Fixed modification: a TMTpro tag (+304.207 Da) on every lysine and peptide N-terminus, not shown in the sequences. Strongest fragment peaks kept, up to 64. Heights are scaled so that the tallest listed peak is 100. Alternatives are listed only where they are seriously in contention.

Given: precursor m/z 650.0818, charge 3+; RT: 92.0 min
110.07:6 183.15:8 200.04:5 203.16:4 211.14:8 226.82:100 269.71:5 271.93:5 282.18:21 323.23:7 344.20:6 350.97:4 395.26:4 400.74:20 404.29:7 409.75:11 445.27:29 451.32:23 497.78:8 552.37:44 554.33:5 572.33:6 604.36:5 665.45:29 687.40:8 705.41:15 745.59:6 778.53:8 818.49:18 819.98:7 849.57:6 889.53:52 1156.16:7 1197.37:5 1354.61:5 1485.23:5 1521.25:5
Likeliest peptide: VEATLAPLALLTK
ID confidence: 0.99
Mods: only the fixed ones; Formula: C78[13C]14H160N16[15N]4O24; Theoretical neutral mass: 1947.2265 Da; Intensity explained: 50%; Stretches of unproven order: E2-A3, P7-L8
Interpreted peaks:
451.32,y1
552.37,y2
665.45,y3
778.53,y4
849.57,y5
404.29,b1
604.36,b3
705.41,b4
818.49,b5
889.53,b6
687.40,b4-H2O
183.15,internal-PL-CO
211.14,internal-PL
282.18,internal-LAP
395.26,internal-LAPL

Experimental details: Proteins were cut into peptides with trypsin. Spectra from Orbitrap Fusion Lumos.